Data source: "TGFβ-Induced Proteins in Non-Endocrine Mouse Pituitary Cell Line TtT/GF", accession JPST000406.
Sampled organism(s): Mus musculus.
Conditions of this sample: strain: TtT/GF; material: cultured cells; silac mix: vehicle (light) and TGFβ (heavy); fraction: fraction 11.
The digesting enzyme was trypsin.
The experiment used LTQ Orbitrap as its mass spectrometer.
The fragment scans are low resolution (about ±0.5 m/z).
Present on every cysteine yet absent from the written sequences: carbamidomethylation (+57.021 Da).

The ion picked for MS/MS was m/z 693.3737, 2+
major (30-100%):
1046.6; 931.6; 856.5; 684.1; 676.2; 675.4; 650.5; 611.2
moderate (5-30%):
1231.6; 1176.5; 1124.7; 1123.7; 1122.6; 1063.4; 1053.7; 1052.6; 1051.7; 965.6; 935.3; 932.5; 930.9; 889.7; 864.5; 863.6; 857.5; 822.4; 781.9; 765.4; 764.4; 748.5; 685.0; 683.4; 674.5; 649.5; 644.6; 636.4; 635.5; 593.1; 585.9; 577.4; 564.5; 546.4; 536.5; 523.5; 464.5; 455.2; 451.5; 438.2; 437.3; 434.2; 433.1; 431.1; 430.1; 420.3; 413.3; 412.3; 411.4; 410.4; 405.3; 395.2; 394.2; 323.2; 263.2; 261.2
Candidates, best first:
1) GPGQDPQAALGALGK[Label:13C(6)]: 0.99
Error: -5.6 ppm
Intensity explained: 33%
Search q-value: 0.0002
From protein: Valine--tRNA ligase (Vars1, Q9Z1Q9)
Position in protein: 123-137
Taxon: Mus musculus
Neutral mass: 1384.733 Da
Marked peaks: y_4 = 394.2; b_5-H2O = 437.3; b_5-NH3 = 438.2; y_5 = 451.5; b_5 = 455.2; y_6-H2O = 546.4; y_6 = 564.5; y_7 = 635.5; y_7 iso1 = 636.4; p-H2O^2+ = 684.1; b_9 = 822.4; y_10 = 931.6; y_10 iso1 = 932.5; y_11 = 1046.6; b_12 = 1063.4; b_13 = 1176.5; y_13 = 1231.6